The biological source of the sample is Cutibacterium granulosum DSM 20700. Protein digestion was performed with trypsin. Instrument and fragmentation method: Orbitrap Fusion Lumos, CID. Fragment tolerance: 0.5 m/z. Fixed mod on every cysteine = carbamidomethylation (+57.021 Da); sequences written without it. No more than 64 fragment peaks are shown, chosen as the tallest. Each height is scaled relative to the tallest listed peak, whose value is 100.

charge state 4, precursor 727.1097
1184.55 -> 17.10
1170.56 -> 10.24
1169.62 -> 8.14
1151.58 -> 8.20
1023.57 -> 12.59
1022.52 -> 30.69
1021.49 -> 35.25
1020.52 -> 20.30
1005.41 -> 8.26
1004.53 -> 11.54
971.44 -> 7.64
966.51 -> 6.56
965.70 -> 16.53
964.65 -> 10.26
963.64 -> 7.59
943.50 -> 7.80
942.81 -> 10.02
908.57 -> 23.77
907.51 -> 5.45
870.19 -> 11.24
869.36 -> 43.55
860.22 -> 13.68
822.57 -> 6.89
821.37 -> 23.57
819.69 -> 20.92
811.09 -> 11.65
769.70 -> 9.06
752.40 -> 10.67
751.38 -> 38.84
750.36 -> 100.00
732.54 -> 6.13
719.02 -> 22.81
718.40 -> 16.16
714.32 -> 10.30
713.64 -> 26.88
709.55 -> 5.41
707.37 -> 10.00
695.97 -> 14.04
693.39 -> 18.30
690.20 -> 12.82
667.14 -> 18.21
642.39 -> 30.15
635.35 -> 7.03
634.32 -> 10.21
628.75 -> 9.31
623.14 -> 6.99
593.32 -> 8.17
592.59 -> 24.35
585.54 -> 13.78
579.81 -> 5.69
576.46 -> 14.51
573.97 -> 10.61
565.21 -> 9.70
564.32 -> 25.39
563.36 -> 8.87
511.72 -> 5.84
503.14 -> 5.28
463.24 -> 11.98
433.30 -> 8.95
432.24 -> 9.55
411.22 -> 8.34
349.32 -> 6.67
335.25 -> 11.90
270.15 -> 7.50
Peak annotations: y3+ at 335.25, y8++ at 411.22, y4+ at 463.24, y11++ at 511.72, y5+ at 564.32, y5+ 13C at 565.21, b17+++ at 579.81, y12++ at 585.54, y6+ at 693.39, y7+ at 750.36, y7+ 13C at 751.38, b16++ at 819.69, y8+ at 821.37, y8+ 13C at 822.57, b17-H2O++ at 860.22, b17++ at 869.36, y9+ at 908.57, b18++ at 942.81, y11-H2O+ at 1004.53, y11-H2O+ 13C at 1005.41, y11+ at 1022.52, y11+ 13C at 1023.57, y12-H2O+ at 1151.58, y12+ at 1169.62
Hits:
  ATIGGRPVHVASQDFTVM[+15.9949]GGSAGETQSTK 99%
Chemical formula: C121H197N37O44S
Precursor error: +2.1 ppm
Matched intensity: 49%
Bond coverage: 10 of 28
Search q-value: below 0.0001
From protein: Methylmalonyl-CoA carboxyltransferase (H641_04588, U1EZ43)
Observed mass: 2904.410 Da
Order not fixed by the main ion series: A1-T16, S27-K29